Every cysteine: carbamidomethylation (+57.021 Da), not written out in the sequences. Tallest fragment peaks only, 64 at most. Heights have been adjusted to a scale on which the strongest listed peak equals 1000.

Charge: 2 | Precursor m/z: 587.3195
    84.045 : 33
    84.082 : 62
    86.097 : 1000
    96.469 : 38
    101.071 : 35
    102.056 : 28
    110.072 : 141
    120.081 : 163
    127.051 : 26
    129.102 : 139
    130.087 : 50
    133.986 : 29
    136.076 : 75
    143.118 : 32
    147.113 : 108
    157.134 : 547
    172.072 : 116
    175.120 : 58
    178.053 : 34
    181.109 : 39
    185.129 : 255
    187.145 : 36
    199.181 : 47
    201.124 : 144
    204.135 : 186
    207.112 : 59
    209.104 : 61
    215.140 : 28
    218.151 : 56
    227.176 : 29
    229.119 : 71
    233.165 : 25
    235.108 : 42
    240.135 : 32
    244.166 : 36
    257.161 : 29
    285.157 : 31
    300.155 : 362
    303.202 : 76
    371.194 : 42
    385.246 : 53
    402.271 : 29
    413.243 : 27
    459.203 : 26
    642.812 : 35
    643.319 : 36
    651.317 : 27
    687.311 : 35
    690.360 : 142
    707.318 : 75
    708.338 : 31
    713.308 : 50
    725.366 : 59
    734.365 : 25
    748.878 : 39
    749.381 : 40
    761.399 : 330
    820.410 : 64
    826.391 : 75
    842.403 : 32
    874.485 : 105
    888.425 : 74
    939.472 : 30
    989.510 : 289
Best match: ALDIACQVVGK [secure]
Molecular formula: C50H88N14O16S
Calculated monoisotopic mass: 1172.6223 Da
Share of listed intensity explained: 66%
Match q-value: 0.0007
Organism: Pristionchus pacificus
Annotation: Imm-Q-NH3 at 84.045; Imm-K-NH3 at 84.082; Imm-L/I at 86.097; Imm-Q at 101.071; y_1-H2O at 129.102; y_1-NH3 at 130.087; y_1 at 147.113; a_2 at 157.134; b_2 at 185.129; int. LD-CO at 201.124; y_2 at 204.135; int. LD at 229.119; b_3 at 300.155; y_3 at 303.202; y_4-NH3 at 385.246; y_4 at 402.271; b_4 at 413.243; int. ACQV at 459.203; y_6 at 690.360; y_7 at 761.399; y_8 at 874.485; y_9 at 989.510

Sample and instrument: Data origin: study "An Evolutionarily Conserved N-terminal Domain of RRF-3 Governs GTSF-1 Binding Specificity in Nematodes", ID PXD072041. Organisms in this study: Caenorhabditis briggsae and Pristionchus pacificus. Conditions of this sample: material: whole animals (gravid adults); genotype: wild type; treatment: IgG control (rabbit IgG); time: adult; extract: immunoprecipitation. Digestion of the proteins employed trypsin. Spectra were recorded on Q Exactive Plus using HCD fragmentation.